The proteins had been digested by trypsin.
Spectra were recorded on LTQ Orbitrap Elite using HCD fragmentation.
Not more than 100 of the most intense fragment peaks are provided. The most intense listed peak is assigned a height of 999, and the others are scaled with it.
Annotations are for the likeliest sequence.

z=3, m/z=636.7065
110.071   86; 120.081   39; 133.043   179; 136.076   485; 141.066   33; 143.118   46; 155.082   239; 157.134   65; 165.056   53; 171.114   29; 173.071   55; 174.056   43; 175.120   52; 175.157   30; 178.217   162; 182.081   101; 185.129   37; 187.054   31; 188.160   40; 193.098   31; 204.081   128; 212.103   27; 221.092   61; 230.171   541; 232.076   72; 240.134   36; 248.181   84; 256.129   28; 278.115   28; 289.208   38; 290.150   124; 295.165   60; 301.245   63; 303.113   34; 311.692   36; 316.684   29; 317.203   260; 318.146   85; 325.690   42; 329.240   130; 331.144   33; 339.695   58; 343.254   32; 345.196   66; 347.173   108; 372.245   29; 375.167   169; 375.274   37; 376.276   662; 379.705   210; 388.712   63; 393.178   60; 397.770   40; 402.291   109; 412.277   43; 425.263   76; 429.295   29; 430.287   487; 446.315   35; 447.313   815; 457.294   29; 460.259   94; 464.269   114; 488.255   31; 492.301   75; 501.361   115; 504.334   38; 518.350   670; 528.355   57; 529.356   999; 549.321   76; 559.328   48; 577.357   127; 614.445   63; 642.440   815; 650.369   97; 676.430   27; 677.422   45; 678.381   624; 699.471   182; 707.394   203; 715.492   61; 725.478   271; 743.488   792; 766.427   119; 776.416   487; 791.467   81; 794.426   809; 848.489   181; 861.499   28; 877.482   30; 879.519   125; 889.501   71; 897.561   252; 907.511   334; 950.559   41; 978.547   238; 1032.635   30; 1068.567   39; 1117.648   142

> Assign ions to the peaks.
376.276 → y(1)
447.313 → y(2)
518.350 → y(3)
678.381 → y(4)
339.695 → y(4) 2+
791.467 → y(5)
848.489 → y(6)
1068.567 → y(8)
317.203 → b(1)
430.287 → b(2)
529.356 → b(3)
642.440 → b(4)
743.488 → b(5)
897.561 → b(7)
1117.648 → b(9)
412.277 → b(2)-H2O
725.478 → b(5)-H2O
289.208 → a(1)
402.291 → a(2)
501.361 → a(3)
614.445 → a(4)
715.492 → a(5)
143.118 → int GL-CO
155.082 → int PG
171.114 → int GL
193.098 → int GY-CO
204.081 → int C[+57.0215]A-CO
221.092 → int GY
232.076 → int C[+57.0215]A
256.129 → int TPG
278.115 → int GYG
303.113 → int C[+57.0215]AA
318.146 → int PGY
331.144 → int GLC[+57.0215]
375.167 → int PGYG
488.255 → int PGYGL
133.043 → imm(C(cam))
136.076 → imm(Y)
230.171 → tag ion

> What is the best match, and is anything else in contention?
[+229.1629]-SIVITPGYGLC[+57.0215]AAK[+229.1629] (99%)